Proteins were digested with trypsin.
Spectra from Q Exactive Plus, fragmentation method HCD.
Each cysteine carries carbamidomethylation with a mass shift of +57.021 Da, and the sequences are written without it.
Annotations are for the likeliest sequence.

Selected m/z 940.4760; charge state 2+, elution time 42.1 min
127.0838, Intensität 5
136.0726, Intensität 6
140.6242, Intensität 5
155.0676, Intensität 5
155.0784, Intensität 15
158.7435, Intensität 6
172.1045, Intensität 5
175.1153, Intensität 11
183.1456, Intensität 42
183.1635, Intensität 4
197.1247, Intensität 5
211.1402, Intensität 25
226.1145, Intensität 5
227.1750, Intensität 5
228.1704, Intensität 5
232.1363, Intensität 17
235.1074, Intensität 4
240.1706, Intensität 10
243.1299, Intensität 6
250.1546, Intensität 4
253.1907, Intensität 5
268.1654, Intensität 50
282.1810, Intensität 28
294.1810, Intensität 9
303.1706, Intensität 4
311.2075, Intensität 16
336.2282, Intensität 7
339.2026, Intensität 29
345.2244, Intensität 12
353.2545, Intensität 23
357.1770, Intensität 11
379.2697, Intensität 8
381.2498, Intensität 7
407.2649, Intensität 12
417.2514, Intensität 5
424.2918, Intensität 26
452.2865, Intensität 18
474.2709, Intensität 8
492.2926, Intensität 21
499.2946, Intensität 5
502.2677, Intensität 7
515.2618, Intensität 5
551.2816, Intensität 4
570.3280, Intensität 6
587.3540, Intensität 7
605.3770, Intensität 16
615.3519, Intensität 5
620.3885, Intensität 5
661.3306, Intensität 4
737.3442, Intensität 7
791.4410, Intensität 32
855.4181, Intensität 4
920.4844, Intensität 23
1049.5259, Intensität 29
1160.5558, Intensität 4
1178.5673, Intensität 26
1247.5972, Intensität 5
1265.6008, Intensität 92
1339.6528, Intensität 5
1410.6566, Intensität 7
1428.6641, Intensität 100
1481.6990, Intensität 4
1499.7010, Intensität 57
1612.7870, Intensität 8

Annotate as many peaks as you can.
345.2244 [y3 +LGR], 492.2926 [y4 +F], 605.3770 [y5 +I], 791.4410 [y7 +GE], 920.4844 [y8 +E], 1049.5259 [y9 +E], 1178.5673 [y10 +E], 1265.6008 [y11 +S], 1428.6641 [y12 +Y], 1499.7010 [y13 +A], 1612.7870 [y14 +L], 855.4181 [y15²⁺ +P], 268.1654 [b3 +LGP], 381.2498 [b4 +L], 452.2865 [b5 +A], 615.3519 [b6 +Y], 1160.5558 [y10-H2O], 1247.5972 [y11-H2O], 1410.6566 [y12-H2O], 1481.6990 [y13-H2O], 250.1546 [b3-H2O], 240.1706 [a3], 353.2545 [a4], 424.2918 [a5], 587.3540 [a6], 235.1074 [AY internal], 282.1810 [PLA internal], 339.2026 [GPLA internal]

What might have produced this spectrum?
LGPLAYSEEEGEIFLGR
Certainty: secure